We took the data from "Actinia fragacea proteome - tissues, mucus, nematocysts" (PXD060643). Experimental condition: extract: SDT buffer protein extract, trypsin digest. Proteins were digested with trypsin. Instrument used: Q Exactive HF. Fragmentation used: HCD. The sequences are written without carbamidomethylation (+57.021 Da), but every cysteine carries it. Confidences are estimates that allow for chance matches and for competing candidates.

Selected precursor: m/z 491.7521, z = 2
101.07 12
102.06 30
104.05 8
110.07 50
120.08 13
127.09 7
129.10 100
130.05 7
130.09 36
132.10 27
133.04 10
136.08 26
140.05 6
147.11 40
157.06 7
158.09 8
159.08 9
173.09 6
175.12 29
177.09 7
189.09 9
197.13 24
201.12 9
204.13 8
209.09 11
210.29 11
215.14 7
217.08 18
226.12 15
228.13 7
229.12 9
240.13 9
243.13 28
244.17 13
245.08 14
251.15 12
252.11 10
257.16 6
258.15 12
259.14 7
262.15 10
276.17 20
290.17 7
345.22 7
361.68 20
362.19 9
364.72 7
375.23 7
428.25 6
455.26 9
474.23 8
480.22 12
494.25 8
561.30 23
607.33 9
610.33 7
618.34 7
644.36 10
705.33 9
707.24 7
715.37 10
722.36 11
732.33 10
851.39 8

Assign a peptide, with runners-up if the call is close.
1) NKHNLDEI (fairly confident)

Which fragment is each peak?
immonium H 110.07, immonium E 102.06, y2-H2O 243.13, y1 132.10, b6++ 361.68, b2-NH3 226.12, internal HNLD 480.22, b6 722.36, b3-H2O 362.19, b5 607.33, b6-NH3 705.33, b4 494.25, b7 851.39

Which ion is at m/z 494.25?
m/z 494.25 corresponds to b4, i.e. the first 4 residues (NKHN), charge 1+.

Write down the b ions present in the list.
b4, b5, b6 and b7.

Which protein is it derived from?
Calmodulin-like isoform X1 (LOC116309065, A0A6P8J5S5, Actinia tenebrosa), residues 114 to 121.